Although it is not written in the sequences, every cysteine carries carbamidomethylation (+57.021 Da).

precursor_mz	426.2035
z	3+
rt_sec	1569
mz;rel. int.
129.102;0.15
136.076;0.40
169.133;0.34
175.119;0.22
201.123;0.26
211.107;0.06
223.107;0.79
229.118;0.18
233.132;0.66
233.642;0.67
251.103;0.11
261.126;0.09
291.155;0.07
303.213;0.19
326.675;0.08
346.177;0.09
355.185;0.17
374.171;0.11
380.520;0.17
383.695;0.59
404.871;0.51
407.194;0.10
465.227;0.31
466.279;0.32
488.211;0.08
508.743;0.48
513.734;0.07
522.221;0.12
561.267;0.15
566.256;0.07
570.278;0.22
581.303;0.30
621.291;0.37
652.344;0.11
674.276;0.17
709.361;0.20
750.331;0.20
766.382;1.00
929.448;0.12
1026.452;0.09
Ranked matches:
  M(+15.99)ISYGGADYKR | 99%
PTMs: oxidation on M1
Chemical formula: C55H85N15O18S
Error: -2.4 ppm
Share of listed intensity explained: 77%
Protein's organism: Homo sapiens
Assignments:
mz,ion
136.076,immonium Y
175.119,y(1)
201.123,int(IS)
223.107,int(SY-CO)
233.132,a(2)
233.642,y(3)^2
251.103,int(SY)
261.126,b(2)
291.155,y(4)^2
303.213,y(2)
326.675,y(5)^2
346.177,y(6)-H2O^2
355.185,y(6)^2
383.695,y(7)^2
404.871,p-CH4SO^3
407.194,int(DYK)
465.227,y(8)^2
466.279,y(3)
508.743,y(9)^2
561.267,b(6)-CH4SO
581.303,y(4)
652.344,y(5)
709.361,y(6)
766.382,y(7)
929.448,y(8)

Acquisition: Source organism: Homo sapiens. Fragmentation = HCD.